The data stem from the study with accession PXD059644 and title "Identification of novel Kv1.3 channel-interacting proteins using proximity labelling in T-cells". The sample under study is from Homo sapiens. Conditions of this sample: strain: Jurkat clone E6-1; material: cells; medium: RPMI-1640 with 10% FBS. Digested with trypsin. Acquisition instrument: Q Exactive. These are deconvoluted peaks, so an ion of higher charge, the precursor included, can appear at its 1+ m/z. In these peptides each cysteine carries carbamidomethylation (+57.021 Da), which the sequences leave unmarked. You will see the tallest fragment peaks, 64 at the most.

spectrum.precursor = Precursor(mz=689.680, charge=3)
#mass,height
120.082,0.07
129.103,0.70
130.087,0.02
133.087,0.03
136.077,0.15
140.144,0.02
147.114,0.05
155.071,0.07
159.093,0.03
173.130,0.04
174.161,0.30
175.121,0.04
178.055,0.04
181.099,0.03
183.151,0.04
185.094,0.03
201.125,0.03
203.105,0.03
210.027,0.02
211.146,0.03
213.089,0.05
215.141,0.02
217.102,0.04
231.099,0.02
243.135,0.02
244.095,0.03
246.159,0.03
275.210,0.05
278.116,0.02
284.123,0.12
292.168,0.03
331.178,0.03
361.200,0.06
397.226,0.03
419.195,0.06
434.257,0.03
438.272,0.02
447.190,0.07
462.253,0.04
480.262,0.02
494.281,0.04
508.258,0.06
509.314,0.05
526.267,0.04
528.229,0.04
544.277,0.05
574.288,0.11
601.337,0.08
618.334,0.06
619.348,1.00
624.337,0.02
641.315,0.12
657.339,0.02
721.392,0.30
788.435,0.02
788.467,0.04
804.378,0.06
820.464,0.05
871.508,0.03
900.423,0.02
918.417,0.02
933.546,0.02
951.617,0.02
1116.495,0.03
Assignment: M[Oxidation]PPWIYNESLVPDAYKK
Confidence in the match: 99%
Modifications: oxidation on M1
Backbone bonds with an ion: 12 of 16
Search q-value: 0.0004
Species: Homo sapiens
Neutral mass: 2066.018 Da
Order taken from the database: M1-W4, E8-S9
Marked peaks: 129.10 y1-H2O, 130.09 y1-NH3, 136.08 immonium Y, 147.11 y1, 159.09 immonium W, 181.10 b2-CH4SO, 217.10 a2, 275.21 y2, 284.12 internal PDA, 361.20 y6^2+, 397.23 internal PWI, 438.27 y3, 447.19 internal PDAY, 494.28 internal PPWI, 509.31 y4, 528.23 b4, 624.34 y5, 641.32 b5, 657.34 internal PPWIY, 721.39 y6, 804.38 b6, 820.46 y7, 900.42 b7-H2O, 918.42 b7, 933.55 y8, 1116.50 b9-H2O